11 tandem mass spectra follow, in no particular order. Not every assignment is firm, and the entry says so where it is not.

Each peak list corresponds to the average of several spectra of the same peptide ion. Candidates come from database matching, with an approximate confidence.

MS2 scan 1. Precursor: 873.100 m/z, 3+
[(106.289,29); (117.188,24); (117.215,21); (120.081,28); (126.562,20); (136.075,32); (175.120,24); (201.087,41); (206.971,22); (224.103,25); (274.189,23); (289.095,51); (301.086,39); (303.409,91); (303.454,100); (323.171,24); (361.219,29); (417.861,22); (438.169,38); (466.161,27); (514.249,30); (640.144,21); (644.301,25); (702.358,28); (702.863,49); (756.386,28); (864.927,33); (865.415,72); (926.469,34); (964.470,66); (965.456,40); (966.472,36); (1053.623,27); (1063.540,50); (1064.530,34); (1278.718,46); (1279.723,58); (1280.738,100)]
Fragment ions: 175.120 y1, 201.087 b2, 274.189 y2, 361.219 y3, 514.249 b5, 702.358 y13^2, 756.386 b7, 865.415 y7, 926.469 b9, 964.470 y8, 1063.540 y9, 1064.530 y9 M+1
Suggested sequence: EAIAELEAVC[Carbamidomethyl]QPGSVVVEDLM[Oxidation]SVR
Posterior probability: 90%
Modified residues: carbamidomethylation on C10 and oxidation on M21
Molecular formula: C110H185N29O40S2

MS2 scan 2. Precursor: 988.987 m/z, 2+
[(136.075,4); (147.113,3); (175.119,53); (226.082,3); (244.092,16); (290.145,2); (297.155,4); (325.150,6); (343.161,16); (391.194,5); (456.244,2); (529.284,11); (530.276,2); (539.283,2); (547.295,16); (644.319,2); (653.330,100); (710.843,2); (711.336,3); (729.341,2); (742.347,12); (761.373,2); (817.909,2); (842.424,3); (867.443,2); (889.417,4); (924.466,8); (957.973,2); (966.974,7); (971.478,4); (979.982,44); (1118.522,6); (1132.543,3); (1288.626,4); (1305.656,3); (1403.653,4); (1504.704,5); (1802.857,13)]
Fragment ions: 175.119 y1, 226.082 b2-H2O, 244.092 b2, 290.145 y2, 325.150 b3-H2O, 343.161 b3, 391.194 y3, 456.244 b4, 529.284 y4-H2O, 539.283 b5-H2O, 547.295 y4, 653.330 y11^2, 710.843 y12^2, 711.336 b7-H2O, 729.341 b7, 742.347 y6-NH3, 761.373 y13^2, 817.909 y14^2, 842.424 b8, 867.443 y15^2, 889.417 y7-NH3, 924.466 y16^2, 979.982 parent-H2O^2, 1118.522 y9-NH3, 1288.626 y11-NH3, 1305.656 y11, 1403.653 y12-NH3, 1504.704 y13-NH3, 1802.857 b16
Suggested sequence: ENVLTDGIQTFPDRTDR
Posterior probability: 99%
Modified residues: none
Molecular formula: C83H133N25O31

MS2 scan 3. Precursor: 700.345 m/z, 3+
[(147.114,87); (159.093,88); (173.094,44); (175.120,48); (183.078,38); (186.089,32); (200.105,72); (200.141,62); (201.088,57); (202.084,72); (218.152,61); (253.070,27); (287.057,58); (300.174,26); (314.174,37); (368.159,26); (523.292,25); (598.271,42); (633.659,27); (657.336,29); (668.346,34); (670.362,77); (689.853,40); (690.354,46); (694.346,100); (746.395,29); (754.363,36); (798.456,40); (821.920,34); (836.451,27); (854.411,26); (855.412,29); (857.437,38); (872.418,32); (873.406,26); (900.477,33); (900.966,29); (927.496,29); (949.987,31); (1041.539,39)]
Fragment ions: 147.114 y1, 159.093 Imm-W, 173.094 a2, 183.078 b2-H2O, 186.089 int GQ, 200.105 int QA, 200.141 y2-H2O, 201.088 b2, 218.152 y2, 368.159 b4-H2O, 523.292 y5, 633.659 y17^3, 657.336 y18^3, 670.362 y6, 694.346 parent-H2O^3, 798.456 y7, 821.920 y14^2, 854.411 b9-H2O, 857.437 y15^2, 872.418 b9, 927.496 y8, 949.987 y17^2, 1041.539 y9
Suggested sequence: EAGQAKESAWNEKFAAYAK
Posterior probability: 99%
Modified residues: none
Molecular formula: C94H139N25O30

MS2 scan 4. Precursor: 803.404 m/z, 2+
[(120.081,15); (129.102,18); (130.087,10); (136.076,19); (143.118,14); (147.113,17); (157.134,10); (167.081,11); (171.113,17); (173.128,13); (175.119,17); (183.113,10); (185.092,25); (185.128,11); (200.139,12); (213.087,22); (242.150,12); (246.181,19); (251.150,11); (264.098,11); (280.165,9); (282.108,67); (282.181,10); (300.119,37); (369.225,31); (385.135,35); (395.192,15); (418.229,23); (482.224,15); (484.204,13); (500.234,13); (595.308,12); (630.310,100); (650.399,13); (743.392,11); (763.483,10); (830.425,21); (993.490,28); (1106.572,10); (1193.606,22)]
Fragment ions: 129.102 y1-H2O, 130.087 y1-NH3, 136.076 Imm-Y, 147.113 y1, 185.092 a2, 213.087 b2, 246.181 y2, 282.108 b3-H2O, 300.119 b3, 385.135 int PDGD, 395.192 b4-H2O, 418.229 y4, 482.224 b5-H2O, 484.204 int PDGDV, 500.234 b5, 595.308 b6-H2O, 630.310 y6, 743.392 y7, 830.425 y8, 993.490 y9, 1106.572 y10, 1193.606 y11
Suggested sequence: DPSLSLYSIPDGDVK
Posterior probability: 99%
Modified residues: none
Molecular formula: C71H112N16O26

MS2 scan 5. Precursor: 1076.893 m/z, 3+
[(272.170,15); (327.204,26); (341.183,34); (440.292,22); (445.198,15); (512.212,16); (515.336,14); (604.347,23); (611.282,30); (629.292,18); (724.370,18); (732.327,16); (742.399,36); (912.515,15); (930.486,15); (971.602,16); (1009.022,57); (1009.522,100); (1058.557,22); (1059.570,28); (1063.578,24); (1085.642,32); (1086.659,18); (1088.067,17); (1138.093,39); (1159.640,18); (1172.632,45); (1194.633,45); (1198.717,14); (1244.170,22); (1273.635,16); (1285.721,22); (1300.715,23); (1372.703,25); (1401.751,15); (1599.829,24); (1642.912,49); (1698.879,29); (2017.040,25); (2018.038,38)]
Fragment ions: 440.292 int QVLV, 512.212 b6-H2O, 604.347 y6, 611.282 b7-H2O, 629.292 b7, 724.370 b8-H2O, 1009.522 y18^2, 1058.557 y10-NH3, 1059.570 y10-NH3 M+1, 1138.093 y21^2, 1172.632 y11, 1194.633 y22^2, 1244.170 y23^2, 1285.721 y12, 1300.715 y24^2, 2018.038 y18
Suggested sequence: EGGGTQVLVLTGVPYEN[Deamidated]LDLPKLDDLSTGAR
Posterior probability: 90%
Modified residues: deamidation on N17
Molecular formula: C141H230N36O50

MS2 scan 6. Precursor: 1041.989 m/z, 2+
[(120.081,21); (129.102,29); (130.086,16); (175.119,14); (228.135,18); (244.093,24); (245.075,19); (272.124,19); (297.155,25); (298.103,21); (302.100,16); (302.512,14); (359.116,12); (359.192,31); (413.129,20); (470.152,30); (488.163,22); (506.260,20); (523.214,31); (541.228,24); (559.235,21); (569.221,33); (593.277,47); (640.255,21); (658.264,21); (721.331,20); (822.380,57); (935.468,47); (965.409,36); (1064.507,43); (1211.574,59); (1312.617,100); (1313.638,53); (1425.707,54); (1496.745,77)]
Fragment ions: 120.081 Imm-F, 129.102 y1-H2O, 130.086 y1-NH3, 228.135 int GVA, 244.093 int AN[Deamidated]G, 245.075 b2, 272.124 int N[Deamidated]GV, 298.103 b3-H2O, 302.100 int DAN[Deamidated], 359.116 int DAN[Deamidated]G, 359.192 y3-H2O, 413.129 b4-H2O, 470.152 b5-H2O, 488.163 b5, 569.221 b6-H2O, 593.277 y5, 640.255 b7-H2O, 658.264 b7, 721.331 y6, 822.380 y7, 935.468 y8, 1064.507 y9, 1211.574 y10, 1312.617 y11, 1313.638 y11 M+1, 1425.707 y12, 1496.745 y13
Suggested sequence: EDAN[Deamidated]GVALTFELTQSEETK
Posterior probability: 99%
Modified residues: deamidation on N4
Molecular formula: C88H139N21O37

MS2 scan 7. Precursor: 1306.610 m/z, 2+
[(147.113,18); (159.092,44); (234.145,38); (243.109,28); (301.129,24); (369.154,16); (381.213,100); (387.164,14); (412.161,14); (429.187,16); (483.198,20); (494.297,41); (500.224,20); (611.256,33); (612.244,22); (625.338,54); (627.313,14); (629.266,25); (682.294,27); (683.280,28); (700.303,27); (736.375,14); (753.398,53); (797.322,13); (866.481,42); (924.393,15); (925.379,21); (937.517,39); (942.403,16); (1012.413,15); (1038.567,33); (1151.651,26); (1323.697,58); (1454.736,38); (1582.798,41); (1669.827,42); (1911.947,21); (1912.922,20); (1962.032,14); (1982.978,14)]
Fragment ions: 147.113 y1, 159.092 Imm-W, 234.145 y2, 243.109 int NQ, 301.129 int WN, 369.154 b3-H2O, 381.213 y3, 387.164 b3, 429.187 int WNQ, 483.198 b4-H2O, 494.297 y4, 500.224 int AWNQ, 611.256 b5-H2O, 612.244 b5-NH3, 625.338 y5, 629.266 b5, 682.294 b6-H2O, 683.280 b6-NH3, 700.303 b6, 736.375 y6-NH3, 753.398 y6, 797.322 b7-H2O, 866.481 y7, 925.379 b8-H2O, 937.517 y8, 1012.413 b9-H2O, 1038.567 y9, 1151.651 y10, 1323.697 y12, 1454.736 y13, 1582.798 y15, 1669.827 y16, 1912.922 y18
Suggested sequence: EAWNQAN[Deamidated]QSGAMGDLTALQMIFSK
Posterior probability: 99%
Modified residues: deamidation on N7
Molecular formula: C112H174N30O38S2

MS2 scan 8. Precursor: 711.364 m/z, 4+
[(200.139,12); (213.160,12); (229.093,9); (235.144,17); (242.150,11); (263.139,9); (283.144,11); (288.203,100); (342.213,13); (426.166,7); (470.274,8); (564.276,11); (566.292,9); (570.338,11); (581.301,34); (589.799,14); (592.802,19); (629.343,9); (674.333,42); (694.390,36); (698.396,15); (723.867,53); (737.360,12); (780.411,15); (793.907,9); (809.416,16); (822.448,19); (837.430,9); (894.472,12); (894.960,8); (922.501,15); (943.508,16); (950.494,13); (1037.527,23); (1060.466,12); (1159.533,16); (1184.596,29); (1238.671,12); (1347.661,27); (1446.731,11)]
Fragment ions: 570.338 y5, 629.343 y18^3, 698.396 y7, 943.508 y18^2, 1238.671 y12
Suggested sequence: EGDFVVFYPGEVHKPLC[Carbamidomethyl]AVGAPAQVR
Posterior probability: 60%

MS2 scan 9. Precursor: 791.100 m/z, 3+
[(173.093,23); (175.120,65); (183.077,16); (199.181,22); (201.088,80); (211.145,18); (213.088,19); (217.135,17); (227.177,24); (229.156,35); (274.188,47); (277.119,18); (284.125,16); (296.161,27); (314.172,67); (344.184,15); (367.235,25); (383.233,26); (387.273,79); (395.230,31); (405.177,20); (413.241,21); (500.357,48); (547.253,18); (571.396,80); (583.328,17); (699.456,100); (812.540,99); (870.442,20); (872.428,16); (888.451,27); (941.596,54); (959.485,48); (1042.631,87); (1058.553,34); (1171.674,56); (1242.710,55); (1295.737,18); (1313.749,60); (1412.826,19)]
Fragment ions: 173.093 a2, 175.120 y1, 183.077 b2-H2O, 199.181 int LL-CO, 201.088 b2, 227.177 int LL, 274.188 y2, 277.119 int FE, 296.161 b3-H2O, 314.172 b3, 344.184 int TEL, 387.273 y3, 395.230 b4-H2O, 405.177 int FEQ, 413.241 b4, 500.357 y4, 571.396 y5, 699.456 y6, 812.540 y7, 870.442 b8-H2O, 888.451 b8, 959.485 b9, 1042.631 y9, 1058.553 b10, 1171.674 y10, 1242.710 y11, 1295.737 y12-H2O, 1313.749 y12, 1412.826 y13
Suggested sequence: EALVFEQAAVAAETELQALLVR
Posterior probability: 99%
Modified residues: none
Molecular formula: C106H175N27O34

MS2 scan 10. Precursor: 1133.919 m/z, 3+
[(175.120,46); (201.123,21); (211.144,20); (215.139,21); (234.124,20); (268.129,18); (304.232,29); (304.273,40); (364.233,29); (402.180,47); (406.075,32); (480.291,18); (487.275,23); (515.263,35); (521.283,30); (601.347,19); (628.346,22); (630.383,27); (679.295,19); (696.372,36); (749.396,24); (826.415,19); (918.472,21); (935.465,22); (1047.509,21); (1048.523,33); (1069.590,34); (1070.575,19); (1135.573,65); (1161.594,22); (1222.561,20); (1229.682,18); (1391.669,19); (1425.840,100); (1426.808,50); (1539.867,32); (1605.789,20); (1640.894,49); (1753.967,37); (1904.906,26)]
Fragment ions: 175.120 y1, 215.139 a2, 364.233 int LHI, 521.283 y5, 749.396 y7, 935.465 y9, 1048.523 y10, 1161.594 y11, 1391.669 y13, 1605.789 y15, 1904.906 y18
Suggested sequence: EIDFSGTLIRLHIGLEDVDDLIADLDAGFAR
Posterior probability: 90%
Modified residues: none
Molecular formula: C151H239N39O50

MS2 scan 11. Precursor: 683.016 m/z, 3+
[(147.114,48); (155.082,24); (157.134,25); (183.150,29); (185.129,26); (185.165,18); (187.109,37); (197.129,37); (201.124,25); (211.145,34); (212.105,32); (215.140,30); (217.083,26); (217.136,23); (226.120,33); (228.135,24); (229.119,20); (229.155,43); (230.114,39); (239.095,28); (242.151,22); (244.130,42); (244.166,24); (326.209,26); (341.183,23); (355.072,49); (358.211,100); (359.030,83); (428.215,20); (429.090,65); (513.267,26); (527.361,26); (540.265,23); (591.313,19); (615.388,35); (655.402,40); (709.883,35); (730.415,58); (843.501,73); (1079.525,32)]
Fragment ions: 147.114 y1, 229.155 y2-NH3, 513.267 b5, 615.388 y6, 730.415 y7, 843.501 y8
Suggested sequence: EALQAENYDAVIDAQGLVK
Posterior probability: 90%
Modified residues: none
Molecular formula: C89H143N23O32

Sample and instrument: Sample organism: Escherichia coli. MS2 fragmentation method: HCD.